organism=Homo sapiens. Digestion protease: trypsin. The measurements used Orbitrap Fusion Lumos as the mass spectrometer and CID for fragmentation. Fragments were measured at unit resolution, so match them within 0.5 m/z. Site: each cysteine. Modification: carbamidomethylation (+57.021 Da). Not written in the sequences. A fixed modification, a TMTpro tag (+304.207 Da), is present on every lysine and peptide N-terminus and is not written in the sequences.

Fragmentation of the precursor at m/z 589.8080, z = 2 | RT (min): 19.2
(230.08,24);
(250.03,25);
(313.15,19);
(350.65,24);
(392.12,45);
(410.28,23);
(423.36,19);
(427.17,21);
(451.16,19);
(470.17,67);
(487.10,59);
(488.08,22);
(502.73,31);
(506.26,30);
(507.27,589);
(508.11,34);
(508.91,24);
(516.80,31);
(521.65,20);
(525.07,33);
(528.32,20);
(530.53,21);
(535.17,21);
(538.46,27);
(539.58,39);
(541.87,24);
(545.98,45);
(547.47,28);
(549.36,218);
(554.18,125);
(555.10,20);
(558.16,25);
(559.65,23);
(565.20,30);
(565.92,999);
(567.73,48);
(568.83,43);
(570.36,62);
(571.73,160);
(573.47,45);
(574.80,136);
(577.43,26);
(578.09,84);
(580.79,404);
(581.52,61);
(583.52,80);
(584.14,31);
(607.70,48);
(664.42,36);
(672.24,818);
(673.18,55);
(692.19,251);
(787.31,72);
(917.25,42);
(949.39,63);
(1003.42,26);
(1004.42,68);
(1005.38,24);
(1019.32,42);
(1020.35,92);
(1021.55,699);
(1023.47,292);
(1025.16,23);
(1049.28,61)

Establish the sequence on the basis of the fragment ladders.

The precursor, m/z 589.8080 with charge state 2+, has neutral mass 1177.601 Da.

y fragments, read from the C-terminus, starting with one water and one proton (19.018):
y(n) 487.10: +468.08 = an unassigned stretch
y(n) 558.16: +71.06 = A
y(n) 672.24: +114.08 = tentatively N, or G + G
y(n) 787.31: +115.07 = D
What is left from the last y ion to MH+: 391.30 = S with the terminal +304.21

b ions: N-terminus first, starting mass one proton (1.007):
b1 392.12: +391.11 = S with the terminal +304.21
b2 507.27: +115.15 = D
b(n) 692.19: +184.92 = perhaps A + N, or G + Q (order unknown)
b(n) 917.25: +225.06 = perhaps P + Q (order unknown)
b(n) 1004.42: +87.17 = S
Gap from the last b ion to MH+ - H2O: 156.18 = R

Combined: SD[114.08 Da]A[225.06 Da]SR. These steps give only the mass of each gap.

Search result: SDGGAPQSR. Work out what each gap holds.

- GG: calculated 114.043, observed 114.08
- PQ: calculated 225.111, observed 225.06
Its calculated mass is 1177.601 Da, and the precursor gives 1177.601.

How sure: 0.95
Explained peaks:
  487.10 y4
  558.16 y5 +A
  672.24 y7 +GG
  787.31 y8 +D
  392.12 b1 +S
  507.27 b2 +D
  692.19 b5 +GGA
  917.25 b7 +PQ
  1004.42 b8 +S
  470.17 y4-NH3
  580.79 precursor-H2O^2+
  488.08 y4 isotope
  508.11 b2 isotope
  673.18 y7 isotope
  1005.38 b8 isotope